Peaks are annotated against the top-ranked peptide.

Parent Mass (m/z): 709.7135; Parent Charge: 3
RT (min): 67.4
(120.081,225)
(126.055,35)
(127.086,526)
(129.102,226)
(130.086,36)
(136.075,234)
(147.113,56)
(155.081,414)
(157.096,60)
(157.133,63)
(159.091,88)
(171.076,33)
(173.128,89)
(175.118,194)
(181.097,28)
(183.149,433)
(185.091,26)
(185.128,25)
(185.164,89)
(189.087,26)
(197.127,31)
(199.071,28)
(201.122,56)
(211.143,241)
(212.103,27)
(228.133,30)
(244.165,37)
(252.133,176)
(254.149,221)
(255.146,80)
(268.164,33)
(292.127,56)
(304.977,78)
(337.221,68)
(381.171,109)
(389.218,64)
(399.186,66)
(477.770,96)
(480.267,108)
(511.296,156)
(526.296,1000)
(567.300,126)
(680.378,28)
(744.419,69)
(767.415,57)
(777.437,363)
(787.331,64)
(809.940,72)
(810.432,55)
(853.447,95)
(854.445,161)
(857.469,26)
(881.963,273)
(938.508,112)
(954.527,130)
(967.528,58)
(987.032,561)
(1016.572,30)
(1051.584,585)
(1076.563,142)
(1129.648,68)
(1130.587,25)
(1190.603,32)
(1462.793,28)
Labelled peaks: 175.118 y1 +R, 511.296 y5, 1076.563 y10, 809.940 y15++, 853.447 y16++ +S, 881.963 y17++ +G, 938.508 y18++ +L, 987.032 y19++ +P, 155.081 b2 +GP, 252.133 b3 +P, 1051.584 b11, 526.296 b11++, 744.419 b15++, 255.146 y2-NH3, 127.086 a2, 157.133 int. AL-CO, 183.149 int. PL-CO, 185.128 int. AL, 211.143 int. PL, 268.164 int. PLG
Suggested sequence: GPPLGSMAALRPPLEEPAAPR (confident)
Modified residues: none
Molecular formula: C94H155N27O27S
Theoretical neutral mass: 2126.1306 Da
Bonds covered: 9 of 20
Peptide ends: one end was not made by the enzyme
Stretches of unproven order: G1-P2, M7-R11, P12-E15, P17-P20

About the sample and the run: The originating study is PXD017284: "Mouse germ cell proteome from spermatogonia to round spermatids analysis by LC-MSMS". Sample from Mus musculus. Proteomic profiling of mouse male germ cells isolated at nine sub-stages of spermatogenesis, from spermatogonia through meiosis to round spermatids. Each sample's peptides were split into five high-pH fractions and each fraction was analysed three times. Conditions of this sample: material: male germ cells; fraction: fraction 4. Enzyme used for proteolysis: trypsin. Precursors were fragmented using HCD; instrument: Q Exactive HF.